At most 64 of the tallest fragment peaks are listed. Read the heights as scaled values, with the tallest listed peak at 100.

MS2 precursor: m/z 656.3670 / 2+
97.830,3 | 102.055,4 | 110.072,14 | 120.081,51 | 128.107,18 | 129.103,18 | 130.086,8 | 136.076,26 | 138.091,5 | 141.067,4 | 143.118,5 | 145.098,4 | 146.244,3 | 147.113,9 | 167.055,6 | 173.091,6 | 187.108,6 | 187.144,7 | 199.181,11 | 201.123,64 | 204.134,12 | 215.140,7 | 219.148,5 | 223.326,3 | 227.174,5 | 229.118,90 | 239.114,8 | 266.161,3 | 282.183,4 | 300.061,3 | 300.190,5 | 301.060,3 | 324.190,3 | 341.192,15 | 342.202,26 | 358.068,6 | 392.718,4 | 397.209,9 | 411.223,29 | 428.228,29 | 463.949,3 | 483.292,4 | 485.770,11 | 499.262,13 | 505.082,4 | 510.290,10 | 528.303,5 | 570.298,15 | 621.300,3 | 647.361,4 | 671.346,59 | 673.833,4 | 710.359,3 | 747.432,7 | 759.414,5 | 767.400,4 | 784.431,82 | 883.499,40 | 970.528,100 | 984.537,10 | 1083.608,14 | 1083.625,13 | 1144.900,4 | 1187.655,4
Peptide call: DLLSVLTAASH[Carbamidomethyl]K (prob. 75%)
Measured neutral mass: 1310.719 Da
What each peak is:
97.830,3 = n/a | 102.055,4 = n/a | 110.072,14 = H immonium | 120.081,51 = n/a | 128.107,18 = n/a | 129.103,18 = y_1-18 | 130.086,8 = y_1-17 | 136.076,26 = n/a | 138.091,5 = n/a | 141.067,4 = n/a | 143.118,5 = n/a | 145.098,4 = internal TA-28 | 146.244,3 = n/a | 147.113,9 = y_1 | 167.055,6 = n/a | 173.091,6 = internal TA | 187.108,6 = internal SV | 187.144,7 = internal LT-28 | 199.181,11 = internal LL-28 | 201.123,64 = a_2 | 204.134,12 = n/a | 215.140,7 = internal LT | 219.148,5 = n/a | 223.326,3 = n/a | 227.174,5 = internal LL | 229.118,90 = b_2 | 239.114,8 = n/a | 266.161,3 = n/a | 282.183,4 = internal LSV-18 | 300.061,3 = n/a | 300.190,5 = internal LSV | 301.060,3 = n/a | 324.190,3 = b_3-18 | 341.192,15 = y_2 | 342.202,26 = b_3 | 358.068,6 = n/a | 392.718,4 = y_7^2+ | 397.209,9 = n/a | 411.223,29 = b_4-18 | 428.228,29 = y_3 | 463.949,3 = n/a | 483.292,4 = n/a | 485.770,11 = y_9^2+ | 499.262,13 = y_4 | 505.082,4 = n/a | 510.290,10 = b_5-18 | 528.303,5 = b_5 | 570.298,15 = y_5 | 621.300,3 = n/a | 647.361,4 = precursor-18^2+ | 671.346,59 = y_6 | 673.833,4 = n/a | 710.359,3 = n/a | 747.432,7 = n/a | 759.414,5 = n/a | 767.400,4 = y_7-17 | 784.431,82 = y_7 | 883.499,40 = y_8 | 970.528,100 = y_9 | 984.537,10 = n/a | 1083.608,14 = y_10 | 1083.625,13 = n/a | 1144.900,4 = n/a | 1187.655,4 = n/a

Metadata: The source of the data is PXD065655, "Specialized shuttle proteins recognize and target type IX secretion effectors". The biological material was derived from Flavobacterium johnsoniae. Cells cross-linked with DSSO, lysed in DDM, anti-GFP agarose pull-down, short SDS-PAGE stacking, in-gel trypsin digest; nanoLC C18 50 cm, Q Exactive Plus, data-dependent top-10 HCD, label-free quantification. Recorded for this sample: strain: CJ1827 (streptomycin-resistant derivative of ATCC 17061); material: cell lysate; medium: Casitone Yeast Extract (CYE); extract: anti-GFP co-immunoprecipitation after DSSO cross-linking. Cleaved with trypsin. Instrument for these spectra: Q Exactive Plus. Multiply charged fragments may be listed at their singly charged m/z, since the data were charge-deconvoluted.